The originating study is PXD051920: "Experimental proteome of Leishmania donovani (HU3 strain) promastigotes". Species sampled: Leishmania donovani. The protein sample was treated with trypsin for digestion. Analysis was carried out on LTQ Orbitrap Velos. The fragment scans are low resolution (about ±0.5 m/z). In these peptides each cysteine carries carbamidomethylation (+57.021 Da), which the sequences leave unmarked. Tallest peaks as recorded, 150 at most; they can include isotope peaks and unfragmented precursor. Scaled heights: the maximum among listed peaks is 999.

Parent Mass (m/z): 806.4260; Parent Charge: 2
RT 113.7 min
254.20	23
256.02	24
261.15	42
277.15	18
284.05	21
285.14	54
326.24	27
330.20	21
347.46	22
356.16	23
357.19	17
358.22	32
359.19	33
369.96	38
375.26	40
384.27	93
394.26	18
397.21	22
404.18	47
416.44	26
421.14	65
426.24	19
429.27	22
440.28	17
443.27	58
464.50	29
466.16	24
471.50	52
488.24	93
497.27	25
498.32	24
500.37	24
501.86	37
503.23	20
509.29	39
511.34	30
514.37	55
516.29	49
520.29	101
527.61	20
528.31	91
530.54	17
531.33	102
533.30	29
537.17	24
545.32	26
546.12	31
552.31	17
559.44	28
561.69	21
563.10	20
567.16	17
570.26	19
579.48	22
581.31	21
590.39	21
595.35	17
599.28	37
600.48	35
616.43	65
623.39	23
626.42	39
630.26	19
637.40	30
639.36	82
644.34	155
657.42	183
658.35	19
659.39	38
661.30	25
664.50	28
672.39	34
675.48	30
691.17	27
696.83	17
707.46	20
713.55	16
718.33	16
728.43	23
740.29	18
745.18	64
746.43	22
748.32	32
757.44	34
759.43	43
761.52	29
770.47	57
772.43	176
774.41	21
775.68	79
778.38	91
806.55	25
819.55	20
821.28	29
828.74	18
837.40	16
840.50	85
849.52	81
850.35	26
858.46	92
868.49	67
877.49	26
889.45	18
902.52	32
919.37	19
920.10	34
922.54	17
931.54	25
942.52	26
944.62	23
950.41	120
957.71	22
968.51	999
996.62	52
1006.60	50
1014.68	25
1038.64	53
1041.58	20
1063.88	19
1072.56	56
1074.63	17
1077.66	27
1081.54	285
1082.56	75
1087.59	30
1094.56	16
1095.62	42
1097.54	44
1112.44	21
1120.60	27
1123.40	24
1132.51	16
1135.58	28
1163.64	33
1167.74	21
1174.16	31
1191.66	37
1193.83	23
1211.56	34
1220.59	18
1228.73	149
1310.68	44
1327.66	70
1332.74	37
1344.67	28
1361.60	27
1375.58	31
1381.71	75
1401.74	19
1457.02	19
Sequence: GVQVFLPVDHVCNK [secure]
Modifications: only the fixed ones
Chemical formula: C72H114N20O20S
Monoisotopic mass: 1610.8239 Da
Bonds covered: 10 of 13
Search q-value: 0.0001
Observed mass: 1610.837 Da
Order not fixed by the main ion series: V2-Q3, P7-V8, N13-K14
Explained peaks: y2 (261.15), b3 (285.14), b4 (384.27), y3-17 (404.18), y3 (421.14), b5-17 (514.37), y4 (520.29), b5 (531.33), a6 (616.43), b6-18 (626.42), y5-18 (639.36), b6 (644.34), y5 (657.42), y5 isotope (658.35), y6 (772.43), y13(2+) (778.38), b8 (840.50), y8-18 (950.41), y8 (968.51), y9 (1081.54), y9 isotope (1082.56), b11 (1191.66), y10 (1228.73), y11-17 (1310.68), y11 (1327.66)